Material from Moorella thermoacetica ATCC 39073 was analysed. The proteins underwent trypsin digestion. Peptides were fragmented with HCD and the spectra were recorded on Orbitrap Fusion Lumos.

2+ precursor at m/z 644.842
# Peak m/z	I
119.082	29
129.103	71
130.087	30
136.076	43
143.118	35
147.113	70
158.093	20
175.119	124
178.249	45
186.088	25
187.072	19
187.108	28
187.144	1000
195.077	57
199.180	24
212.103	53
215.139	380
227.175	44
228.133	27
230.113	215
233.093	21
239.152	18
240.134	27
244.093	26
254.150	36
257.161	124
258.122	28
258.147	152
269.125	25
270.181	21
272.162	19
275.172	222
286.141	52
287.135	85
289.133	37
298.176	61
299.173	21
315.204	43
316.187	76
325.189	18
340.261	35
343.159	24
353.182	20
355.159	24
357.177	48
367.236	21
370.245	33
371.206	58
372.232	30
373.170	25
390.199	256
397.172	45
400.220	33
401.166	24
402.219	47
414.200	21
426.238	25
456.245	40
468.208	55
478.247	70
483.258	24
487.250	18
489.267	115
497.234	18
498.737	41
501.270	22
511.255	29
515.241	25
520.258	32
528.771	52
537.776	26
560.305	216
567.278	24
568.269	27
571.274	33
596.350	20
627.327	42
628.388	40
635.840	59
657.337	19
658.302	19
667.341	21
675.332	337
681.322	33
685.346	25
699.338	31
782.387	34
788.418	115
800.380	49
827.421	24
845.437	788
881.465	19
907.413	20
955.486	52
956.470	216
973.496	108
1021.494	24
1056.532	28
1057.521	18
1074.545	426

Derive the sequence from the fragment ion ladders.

The precursor has m/z 644.842 and charge 2+, which gives a neutral mass of 1287.669 Da.

y ladder, starting at 19.018 for water plus a proton, read from the C-terminus:
y1 147.113: +128.095 = K
y2 275.172: +128.059 = Q
y3 390.199: +115.027 = D
y4 489.267: +99.068 = V
y5 560.305: +71.038 = A
y6 675.332: +115.027 = D
y7 788.418: +113.086 = L/I
y8 845.437: +57.019 = G
y9 973.496: +128.059 = Q
y10 1074.545: +101.049 = T
Difference between MH+ and the last y ion: 214.13 = a mass that would fit L/I + T

From a start of one proton (1.007), the b ions read from the N-terminal end:
b2 215.139: +214.132 = a mass that would fit L/I + T
b3 316.187: +101.048 = T
b5 501.270: +185.083 = a mass that would fit A + N, or G + Q

Sequence with mass gaps: [214.132]TQGLDAVDQK. L = Leu or Ile.

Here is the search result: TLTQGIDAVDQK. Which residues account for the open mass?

TL accounts for the 214.132 gap (calc. 214.132).
The peptide's calculated mass is 1287.667 Da.

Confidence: very strong, 99%
Peaks accounted for: a2 = 187.14, y8 = 845.44, y10 = 1074.55, b2 = 215.14, y6 = 675.33, y3 = 390.20, y2 = 275.17, y9-NH3 = 956.47, y5 = 560.31, internal TQ = 230.11, y2-NH3 = 258.15, y2-H2O = 257.16, y4 = 489.27, y7 = 788.42, y9 = 973.50, internal TQG = 287.14, b3 = 316.19, y1-H2O = 129.10, y1 = 147.11, y9-H2O 2+ = 478.25, b3-H2O = 298.18, precursor-H2O 2+ = 635.84, internal TQ-H2O = 212.10, y10-H2O 2+ = 528.77, internal GID = 286.14, y9-H2O = 955.49, internal GIDA = 357.18, internal LTQG = 400.22, y1-NH3 = 130.09, y10-H2O = 1056.53, y10 2+ = 537.78, internal DQ = 244.09, y3-NH3 = 373.17, internal TQG-H2O = 269.13, b4-H2O = 426.24, internal QG = 186.09, internal DAVD = 401.17, b5-H2O = 483.26, internal VDQ = 343.16, y8-H2O = 827.42, b5 = 501.27, internal QGID = 414.20, internal QGI = 299.17, internal QG-CO = 158.09, y6-NH3 = 658.30, internal DA = 187.07, y10-NH3 = 1057.52, y9 2+ = 487.25